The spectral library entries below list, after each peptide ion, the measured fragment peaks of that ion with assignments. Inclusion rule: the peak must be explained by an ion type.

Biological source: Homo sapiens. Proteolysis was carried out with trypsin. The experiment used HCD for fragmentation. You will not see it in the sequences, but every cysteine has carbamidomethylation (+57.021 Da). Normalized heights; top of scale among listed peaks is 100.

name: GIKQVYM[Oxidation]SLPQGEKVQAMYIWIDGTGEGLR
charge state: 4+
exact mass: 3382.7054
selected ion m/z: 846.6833
136.076,22 Imm-Y
159.091,50 Imm-W
175.119,7 y1
226.118,3 int PQ
272.175,12 int IW-CO
300.171,8 int IW
345.223,12 y3
474.265,4 y4
526.333,4 b5
531.288,19 y5
540.279,3 int PQGEK
543.765,4 y10-NH3 2+
552.275,4 y10 2+
632.333,7 y6
671.345,6 y7-H2O
689.356,62 y7
786.369,11 y8-H2O
804.383,100 y8
899.460,7 y9-H2O
917.468,53 y9
937.493,7 b17 2+
1003.015,9 b18 2+
1003.514,17 b18 2+ M+1
1019.520,4 b9-NH3
1036.553,11 b9
1075.540,3 b19-H2O 2+
1084.547,13 b19 2+
1085.042,21 b19 2+ M+1
1103.546,48 y10
1141.089,12 b20 2+
1141.584,26 b20 2+ M+1
1174.592,5 y21 2+
1216.628,6 y11
$$$$
Chance of being right: 0.99